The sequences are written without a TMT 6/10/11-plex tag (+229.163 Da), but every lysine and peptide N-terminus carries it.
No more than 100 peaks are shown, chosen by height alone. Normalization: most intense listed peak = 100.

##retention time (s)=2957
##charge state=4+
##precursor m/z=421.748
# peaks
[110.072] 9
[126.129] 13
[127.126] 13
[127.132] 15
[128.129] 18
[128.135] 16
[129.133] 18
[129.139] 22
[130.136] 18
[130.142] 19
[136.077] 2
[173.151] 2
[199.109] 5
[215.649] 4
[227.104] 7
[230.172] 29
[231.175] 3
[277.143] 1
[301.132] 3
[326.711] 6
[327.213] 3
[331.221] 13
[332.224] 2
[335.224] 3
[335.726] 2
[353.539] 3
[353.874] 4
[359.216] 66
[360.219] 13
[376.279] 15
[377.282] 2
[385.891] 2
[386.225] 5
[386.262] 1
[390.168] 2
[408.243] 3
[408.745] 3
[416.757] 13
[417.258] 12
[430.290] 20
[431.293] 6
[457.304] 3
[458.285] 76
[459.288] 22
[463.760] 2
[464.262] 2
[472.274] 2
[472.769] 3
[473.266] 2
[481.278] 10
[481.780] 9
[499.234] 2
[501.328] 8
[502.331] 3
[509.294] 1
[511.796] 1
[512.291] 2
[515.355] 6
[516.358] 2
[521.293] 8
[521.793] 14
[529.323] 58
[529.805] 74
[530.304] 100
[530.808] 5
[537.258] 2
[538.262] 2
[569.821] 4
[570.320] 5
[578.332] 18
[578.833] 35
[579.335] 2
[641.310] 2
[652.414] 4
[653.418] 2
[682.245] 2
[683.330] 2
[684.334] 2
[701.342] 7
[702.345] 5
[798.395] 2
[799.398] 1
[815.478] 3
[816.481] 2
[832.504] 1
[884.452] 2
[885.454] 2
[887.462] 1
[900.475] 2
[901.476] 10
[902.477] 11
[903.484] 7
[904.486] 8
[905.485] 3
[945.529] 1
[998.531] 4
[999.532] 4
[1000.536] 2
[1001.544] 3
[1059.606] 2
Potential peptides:
#1 EVAPPEYHRK (99%)
Chemical formula: C71[13C]8H124N18[15N]2O20 | Monoisotopic mass: 1682.9510 Da | Explained intensity: 73% | Bond coverage: 8 of 9 | Protein match: Mortality factor 4-like protein 1 (MORF4L1, Q9UBU8) | Taxon: Homo sapiens | Neutral mass: 1682.963 Da
Peak assignments:
y1: 376.279
y3++: 335.224
y4: 832.504
y4++: 416.757
y5++: 481.278
y6++: 529.805
y6+++: 353.539
y7++: 578.332
y7+++: 385.891
b1: 359.216
b2: 458.285
b3: 529.323
y2-NH3: 515.355
y3-NH3: 652.414
y3-NH3++: 326.711
y4-NH3: 815.478
y4-NH3++: 408.243
y5-H2O++: 472.274
y5-NH3++: 472.769
y6-NH3++: 521.293
y7-NH3++: 569.821
a1: 331.221
a2: 430.290
a3: 501.328
internal PE-CO: 199.109
internal PE: 227.104
internal YH: 301.132
internal PEY: 390.168
internal PEYHR: 683.330
imm. H: 110.072
imm. Y: 136.077
tag ion: 230.172
tag reporter: 126.129
tag reporter: 127.126
tag reporter: 127.132
tag reporter: 128.129
tag reporter: 128.135
tag reporter: 129.133
tag reporter: 129.139
tag reporter: 130.136
tag reporter: 130.142
tag ion isotope: 231.175
y3-NH3++ isotope: 327.213
a1 isotope: 332.224
y3++ isotope: 335.726
y6+++ isotope: 353.874
b1 isotope: 360.219
y1 isotope: 377.282
y4-NH3++ isotope: 408.745
y4++ isotope: 417.258
a2 isotope: 431.293
b2 isotope: 459.288
y5-NH3++ isotope: 473.266
y5++ isotope: 481.780
a3 isotope: 502.331
y2-NH3 isotope: 516.358
y3-NH3 isotope: 653.418
internal PEYHR isotope: 684.334
y4-NH3 isotope: 816.481

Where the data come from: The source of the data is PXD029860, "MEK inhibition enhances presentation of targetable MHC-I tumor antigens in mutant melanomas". Material from Homo sapiens was analysed. Sample details: strain: SK-MEL-28; material: melanoma cells. The protease used was trypsin. Setup: Orbitrap Exploris 480, HCD.